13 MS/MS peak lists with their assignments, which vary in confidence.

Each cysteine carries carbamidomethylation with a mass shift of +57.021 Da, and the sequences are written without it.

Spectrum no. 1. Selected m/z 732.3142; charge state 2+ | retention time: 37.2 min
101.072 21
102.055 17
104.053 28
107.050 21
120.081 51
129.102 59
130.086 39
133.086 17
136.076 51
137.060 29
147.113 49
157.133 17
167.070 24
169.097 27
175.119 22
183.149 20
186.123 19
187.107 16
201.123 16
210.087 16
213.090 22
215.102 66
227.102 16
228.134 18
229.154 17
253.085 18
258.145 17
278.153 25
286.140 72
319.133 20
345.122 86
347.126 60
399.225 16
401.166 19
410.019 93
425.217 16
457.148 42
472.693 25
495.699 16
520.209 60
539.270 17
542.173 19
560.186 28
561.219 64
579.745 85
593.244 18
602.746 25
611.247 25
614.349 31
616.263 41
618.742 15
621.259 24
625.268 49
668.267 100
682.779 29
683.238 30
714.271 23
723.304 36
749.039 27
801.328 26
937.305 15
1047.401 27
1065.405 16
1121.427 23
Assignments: 147.113 is y1, 278.153 is y2, 425.217 is y3, 539.270 is y4, 1065.405 is y8, 625.268 is y10^2, 682.779 is y11^2, 215.102 is b2, 286.140 is b3, 399.225 is b4, 683.238 is b6, 129.102 is y1-H2O, 130.086 is y1-NH3, 1047.401 is y8-H2O, 616.263 is y10-H2O^2, 187.107 is a2, 258.145 is a3, 723.304 is prec-H2O^2, 102.055 is Imm-E, 104.053 is Imm-M, 120.081 is Imm-F
Proposed peptide: VDALMDEINFMK with a calcium ion in place of two protons (+37.947 Da) (unlocalised)
Probability correct: 0.90
Species: Homo sapiens

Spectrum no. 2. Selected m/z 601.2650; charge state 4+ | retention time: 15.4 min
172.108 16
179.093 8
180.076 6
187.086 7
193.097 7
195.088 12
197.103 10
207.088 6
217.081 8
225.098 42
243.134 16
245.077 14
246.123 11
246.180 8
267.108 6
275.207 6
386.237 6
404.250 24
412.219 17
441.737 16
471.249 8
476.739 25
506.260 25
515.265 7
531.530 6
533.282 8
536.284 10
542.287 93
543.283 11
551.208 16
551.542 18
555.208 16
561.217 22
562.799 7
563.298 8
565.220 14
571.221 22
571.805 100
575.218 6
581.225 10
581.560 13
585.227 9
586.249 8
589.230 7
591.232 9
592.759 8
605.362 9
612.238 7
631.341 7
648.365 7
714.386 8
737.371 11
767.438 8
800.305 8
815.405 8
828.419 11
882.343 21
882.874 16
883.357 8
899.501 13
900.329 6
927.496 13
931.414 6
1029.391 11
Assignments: 246.180 is y2, 404.250 is y4, 225.098 is b2, 1029.391 is b9, 612.238 is b11^2, 386.237 is y4-H2O, 207.088 is b2-H2O, 882.343 is b8-H2O, 800.305 is b15-H2O^2, 197.103 is a2
Proposed peptide: HSSWSEGEEHGYSSGHSRGTVK picked at isotope +1
Probability correct: 0.50

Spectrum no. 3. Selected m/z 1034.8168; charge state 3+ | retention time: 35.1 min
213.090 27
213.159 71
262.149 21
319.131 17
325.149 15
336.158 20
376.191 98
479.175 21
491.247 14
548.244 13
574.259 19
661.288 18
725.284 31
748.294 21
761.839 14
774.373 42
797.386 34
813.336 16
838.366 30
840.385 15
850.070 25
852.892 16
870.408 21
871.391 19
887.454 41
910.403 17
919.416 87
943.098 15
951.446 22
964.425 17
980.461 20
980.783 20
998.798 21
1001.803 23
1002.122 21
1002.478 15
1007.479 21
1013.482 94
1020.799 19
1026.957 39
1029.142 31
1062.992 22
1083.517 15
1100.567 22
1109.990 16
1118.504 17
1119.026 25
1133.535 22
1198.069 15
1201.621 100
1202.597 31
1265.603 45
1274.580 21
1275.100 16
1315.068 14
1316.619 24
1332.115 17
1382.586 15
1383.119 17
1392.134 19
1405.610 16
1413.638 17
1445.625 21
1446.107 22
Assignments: 262.149 is y2, 376.191 is y3, 725.284 is y6, 838.366 is y7, 951.446 is y8, 1265.603 is y11, 1445.625 is y25^2, 213.159 is b2, 491.247 is b4, 761.839 is b13^2, 919.416 is b16^2, 1026.957 is b18^2, 661.288 is y6-CH4SO, 774.373 is y7-CH4SO, 887.454 is y8-CH4SO, 1100.567 is y10-CH4SO, 1413.638 is y25-CH4SO^2, 852.892 is b15-H2O^2, 910.403 is b16-H2O^2, 1013.482 is prec-CH4SO^3, 1029.142 is prec-NH3^3
Proposed peptide: VLYDAEISQIHQSVTDTNVILSM[+15.9949]DNSR with a calcium ion in place of two protons (+37.947 Da); the site is not settled
Probability correct: 0.40

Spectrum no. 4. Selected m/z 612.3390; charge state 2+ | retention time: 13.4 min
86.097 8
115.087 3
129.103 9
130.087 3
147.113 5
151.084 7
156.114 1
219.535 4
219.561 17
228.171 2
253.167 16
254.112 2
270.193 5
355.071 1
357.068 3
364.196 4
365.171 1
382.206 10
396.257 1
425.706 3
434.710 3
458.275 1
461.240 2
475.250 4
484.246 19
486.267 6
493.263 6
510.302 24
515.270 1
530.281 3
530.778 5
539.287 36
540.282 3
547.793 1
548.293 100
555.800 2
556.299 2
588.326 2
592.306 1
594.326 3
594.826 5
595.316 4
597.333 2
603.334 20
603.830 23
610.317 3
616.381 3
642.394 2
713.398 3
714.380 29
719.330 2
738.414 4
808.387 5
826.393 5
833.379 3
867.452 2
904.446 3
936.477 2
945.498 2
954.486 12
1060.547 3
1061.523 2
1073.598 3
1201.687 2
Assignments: -
Proposed peptide: no reliable match

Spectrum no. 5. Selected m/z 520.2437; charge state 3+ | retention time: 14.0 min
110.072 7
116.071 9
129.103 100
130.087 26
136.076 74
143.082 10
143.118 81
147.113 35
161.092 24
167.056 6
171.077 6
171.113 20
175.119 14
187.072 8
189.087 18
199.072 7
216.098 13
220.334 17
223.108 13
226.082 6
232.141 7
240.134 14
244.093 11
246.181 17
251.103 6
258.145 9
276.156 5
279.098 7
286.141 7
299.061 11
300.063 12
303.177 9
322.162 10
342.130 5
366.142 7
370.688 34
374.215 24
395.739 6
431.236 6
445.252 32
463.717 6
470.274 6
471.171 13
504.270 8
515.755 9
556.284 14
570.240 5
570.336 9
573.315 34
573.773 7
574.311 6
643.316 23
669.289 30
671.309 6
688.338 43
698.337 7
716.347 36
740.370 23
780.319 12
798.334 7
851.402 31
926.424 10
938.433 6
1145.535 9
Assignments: 147.113 is y1, 246.181 is y2, 504.270 is y4, 716.347 is y6, 515.755 is y9^2, 1145.535 is y10, 171.113 is b2, 129.103 is y1-H2O, 130.087 is y1-NH3, 698.337 is y6-H2O, 143.118 is a2, 342.130 is internal-PDE, 471.171 is internal-PDEE, 570.240 is internal-PDEEV
Proposed peptide: AVNEN[+0.9840]GEKPDEEVK
Probability correct: 0.85
Other possibilities: AVN[+0.9840]ENGEKPDEEVK (0.10)
Too few site-determining ions to place the modification firmly.
Elemental formula: C64H103N17O28; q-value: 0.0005; Species: Plasmodium falciparum

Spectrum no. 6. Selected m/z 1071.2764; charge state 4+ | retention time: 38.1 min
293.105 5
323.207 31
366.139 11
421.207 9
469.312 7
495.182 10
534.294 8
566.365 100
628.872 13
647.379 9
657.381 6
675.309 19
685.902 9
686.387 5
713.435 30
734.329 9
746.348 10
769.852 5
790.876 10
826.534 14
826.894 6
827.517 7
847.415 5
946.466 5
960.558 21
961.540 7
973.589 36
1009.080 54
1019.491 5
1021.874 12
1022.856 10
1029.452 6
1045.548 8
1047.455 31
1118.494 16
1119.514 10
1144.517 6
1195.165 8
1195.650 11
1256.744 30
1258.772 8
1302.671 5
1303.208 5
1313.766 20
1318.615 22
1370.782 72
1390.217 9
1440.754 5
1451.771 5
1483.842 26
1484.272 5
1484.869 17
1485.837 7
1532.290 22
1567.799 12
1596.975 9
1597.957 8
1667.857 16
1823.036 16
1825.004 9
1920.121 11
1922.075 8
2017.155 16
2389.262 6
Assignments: -
Proposed peptide: no confident match

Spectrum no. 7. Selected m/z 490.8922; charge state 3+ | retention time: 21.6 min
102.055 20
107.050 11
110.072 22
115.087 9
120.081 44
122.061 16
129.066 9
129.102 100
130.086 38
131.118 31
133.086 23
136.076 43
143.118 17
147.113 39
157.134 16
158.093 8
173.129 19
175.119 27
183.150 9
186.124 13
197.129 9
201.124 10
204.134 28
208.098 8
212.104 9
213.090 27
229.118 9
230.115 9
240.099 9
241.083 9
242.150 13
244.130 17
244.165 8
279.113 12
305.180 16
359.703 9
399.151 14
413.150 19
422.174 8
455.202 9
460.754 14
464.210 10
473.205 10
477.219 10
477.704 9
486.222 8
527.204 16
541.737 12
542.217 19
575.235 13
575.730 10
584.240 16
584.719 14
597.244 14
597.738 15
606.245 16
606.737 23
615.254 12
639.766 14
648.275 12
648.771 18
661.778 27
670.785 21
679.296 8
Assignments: 147.113 is y1, 204.134 is y2, 305.180 is y3, 486.222 is y9^2, 679.296 is y12^2, 242.150 is b2, 129.102 is y1-H2O, 130.086 is y1-NH3, 186.124 is y2-H2O, 201.124 is y4-NH3^2, 477.219 is y9-H2O^2, 477.704 is y9-NH3^2, 541.737 is y10-H2O^2, 670.785 is y12-NH3^2, 102.055 is Imm-E
Proposed peptide: IQEEGTEVELTGK with a calcium ion in place of two protons (+37.947 Da) (unlocalised)
Probability correct: 0.90
Species: Bos taurus

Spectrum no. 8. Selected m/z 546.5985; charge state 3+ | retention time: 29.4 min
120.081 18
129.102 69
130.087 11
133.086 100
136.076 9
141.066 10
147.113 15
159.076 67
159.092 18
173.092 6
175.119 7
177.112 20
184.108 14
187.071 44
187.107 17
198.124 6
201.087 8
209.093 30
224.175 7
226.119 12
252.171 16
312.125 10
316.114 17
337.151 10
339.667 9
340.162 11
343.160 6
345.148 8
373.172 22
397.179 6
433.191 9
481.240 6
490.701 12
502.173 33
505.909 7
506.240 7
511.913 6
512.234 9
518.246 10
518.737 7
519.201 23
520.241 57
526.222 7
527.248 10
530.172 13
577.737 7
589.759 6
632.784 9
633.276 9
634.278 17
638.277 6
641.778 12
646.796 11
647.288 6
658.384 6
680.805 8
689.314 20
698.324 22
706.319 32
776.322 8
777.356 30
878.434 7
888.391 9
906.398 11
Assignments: 147.113 is y1, 658.384 is y6, 527.248 is y9^2, 641.778 is y11^2, 698.324 is y12^2, 490.701 is b8^2, 526.222 is b9^2, 646.796 is b11^2, 129.102 is y1-H2O, 130.087 is y1-NH3, 397.179 is y7-H2O^2, 518.246 is y9-H2O^2, 518.737 is y9-NH3^2, 632.784 is y11-H2O^2, 633.276 is y11-NH3^2, 689.314 is y12-H2O^2, 226.119 is b2-NH3, 638.277 is b11-NH3^2
Proposed peptide: NKLNDLEDALQQAK, carrying a calcium ion in place of two protons (+37.947 Da) at an undetermined site
Probability correct: 0.90
Species: Homo sapiens

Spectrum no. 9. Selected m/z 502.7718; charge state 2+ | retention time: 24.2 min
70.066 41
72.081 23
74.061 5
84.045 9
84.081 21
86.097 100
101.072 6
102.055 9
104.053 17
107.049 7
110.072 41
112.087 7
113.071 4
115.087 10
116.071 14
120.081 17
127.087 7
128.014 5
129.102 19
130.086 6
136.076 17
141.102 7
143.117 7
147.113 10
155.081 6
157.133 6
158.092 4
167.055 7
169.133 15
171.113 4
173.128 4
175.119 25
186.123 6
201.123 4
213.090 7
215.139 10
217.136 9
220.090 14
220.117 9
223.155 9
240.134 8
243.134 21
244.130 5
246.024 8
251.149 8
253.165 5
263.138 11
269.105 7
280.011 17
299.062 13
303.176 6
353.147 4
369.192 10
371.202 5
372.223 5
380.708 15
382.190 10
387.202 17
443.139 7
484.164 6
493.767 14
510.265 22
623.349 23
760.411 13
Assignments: -
Proposed peptide: not identified

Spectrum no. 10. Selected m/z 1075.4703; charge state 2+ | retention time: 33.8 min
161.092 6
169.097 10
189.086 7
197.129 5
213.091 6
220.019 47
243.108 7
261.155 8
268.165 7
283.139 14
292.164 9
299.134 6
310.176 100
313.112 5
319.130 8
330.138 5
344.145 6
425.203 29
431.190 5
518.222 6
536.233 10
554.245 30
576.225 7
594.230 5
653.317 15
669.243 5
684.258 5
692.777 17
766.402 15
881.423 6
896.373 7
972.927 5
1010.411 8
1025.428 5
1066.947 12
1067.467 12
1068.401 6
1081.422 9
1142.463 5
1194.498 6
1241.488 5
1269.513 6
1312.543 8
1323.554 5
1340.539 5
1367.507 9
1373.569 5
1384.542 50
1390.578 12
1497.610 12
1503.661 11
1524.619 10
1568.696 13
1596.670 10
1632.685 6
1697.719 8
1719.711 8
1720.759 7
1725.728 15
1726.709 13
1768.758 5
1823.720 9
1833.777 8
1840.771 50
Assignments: 310.176 is y2, 425.203 is y3, 554.245 is y4, 653.317 is y5, 766.402 is y6, 881.423 is y7, 1833.777 is y15, 189.086 is b2, 431.190 is b4, 518.222 is b5, 669.243 is b6, 896.373 is b8, 1010.411 is b9, 1269.513 is b11, 1384.542 is b12, 1497.610 is b13, 1596.670 is b14, 1725.728 is b15, 1840.771 is b16, 292.164 is y2-H2O, 536.233 is y4-H2O, 972.927 is y16-NH3^2, 299.134 is b3-H2O, 1367.507 is b12-NH3, 1823.720 is b16-NH3, 161.092 is a2, 1568.696 is a14, 1066.947 is prec-NH3^2, 243.108 is internal-QN, 330.138 is internal-SQN, 344.145 is internal-VED
Proposed peptide: TSQNSELNNMQDLVEDYK and a sodium ion in place of a proton (+21.982 Da), position not fixed by the fragments
Probability correct: 0.90
Species: Homo sapiens

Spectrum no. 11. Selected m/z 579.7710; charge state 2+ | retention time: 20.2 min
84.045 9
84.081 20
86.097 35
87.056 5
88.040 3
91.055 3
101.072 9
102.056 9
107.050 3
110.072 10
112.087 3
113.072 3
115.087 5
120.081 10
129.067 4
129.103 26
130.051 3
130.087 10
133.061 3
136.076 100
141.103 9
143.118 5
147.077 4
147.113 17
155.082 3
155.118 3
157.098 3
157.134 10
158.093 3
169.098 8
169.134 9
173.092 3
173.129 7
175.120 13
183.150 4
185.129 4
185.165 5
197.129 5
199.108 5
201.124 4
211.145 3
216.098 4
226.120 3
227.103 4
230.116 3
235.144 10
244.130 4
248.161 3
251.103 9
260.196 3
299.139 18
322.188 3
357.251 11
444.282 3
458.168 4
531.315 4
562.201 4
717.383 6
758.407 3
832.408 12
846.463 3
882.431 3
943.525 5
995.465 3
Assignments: -
Proposed peptide: not identified

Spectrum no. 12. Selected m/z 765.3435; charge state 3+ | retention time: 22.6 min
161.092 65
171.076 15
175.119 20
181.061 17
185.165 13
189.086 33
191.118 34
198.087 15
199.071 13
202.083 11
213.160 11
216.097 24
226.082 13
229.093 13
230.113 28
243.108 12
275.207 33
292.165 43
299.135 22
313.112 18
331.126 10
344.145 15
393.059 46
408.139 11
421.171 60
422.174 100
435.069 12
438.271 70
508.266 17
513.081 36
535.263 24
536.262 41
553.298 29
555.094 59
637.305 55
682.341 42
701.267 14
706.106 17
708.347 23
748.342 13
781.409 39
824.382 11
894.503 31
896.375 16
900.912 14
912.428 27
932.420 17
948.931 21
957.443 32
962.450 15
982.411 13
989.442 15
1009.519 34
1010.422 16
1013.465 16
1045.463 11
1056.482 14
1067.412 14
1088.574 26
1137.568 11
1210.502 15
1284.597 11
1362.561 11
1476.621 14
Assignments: 275.207 is y2, 438.271 is y3, 553.298 is y4, 682.341 is y5, 781.409 is y6, 894.503 is y7, 1009.519 is y8, 1137.568 is y9, 1284.597 is y10, 932.420 is y15^2, 989.442 is y16^2, 189.086 is b2, 896.375 is b8, 1010.422 is b9, 536.262 is y4-NH3, 748.342 is y12-NH3^2, 957.443 is y16-CH4SO^2, 171.076 is b2-H2O, 299.135 is b3-H2O, 161.092 is a2, 344.145 is internal-VED, 408.139 is internal-EDY
Proposed peptide: TSQNSELNNM[+15.9949]QDLVEDYKK and a sodium ion in place of a proton (+21.982 Da), position not fixed by the fragments
Probability correct: 0.90
Species: Homo sapiens

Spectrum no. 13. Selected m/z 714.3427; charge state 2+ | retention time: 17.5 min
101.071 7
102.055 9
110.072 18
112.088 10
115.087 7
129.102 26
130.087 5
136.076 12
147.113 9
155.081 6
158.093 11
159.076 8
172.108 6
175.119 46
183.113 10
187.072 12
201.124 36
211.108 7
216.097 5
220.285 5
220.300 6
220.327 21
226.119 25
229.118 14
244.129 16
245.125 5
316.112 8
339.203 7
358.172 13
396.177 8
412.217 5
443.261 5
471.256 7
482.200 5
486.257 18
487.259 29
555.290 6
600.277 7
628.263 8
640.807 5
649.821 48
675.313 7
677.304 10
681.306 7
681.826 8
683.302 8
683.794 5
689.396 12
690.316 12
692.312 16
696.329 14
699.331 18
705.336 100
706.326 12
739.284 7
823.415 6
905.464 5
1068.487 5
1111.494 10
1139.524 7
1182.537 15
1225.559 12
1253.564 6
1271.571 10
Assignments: -
Proposed peptide: no peptide assigned

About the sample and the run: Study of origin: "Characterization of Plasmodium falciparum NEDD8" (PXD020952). Species: Plasmodium falciparum D10. Experimental condition: strain: D10; material: asexual erythrocytic stage parasites (saponin-isolated); treatment: anti-HA immunoprecipitation; medium: RPMI1640-albumax in human erythrocytes; time: asynchronous culture; extract: anti-HA immunoprecipitate, in-gel trypsin digest. Cleavage enzyme: trypsin. MS/MS on Q Exactive HF, fragmentation by HCD.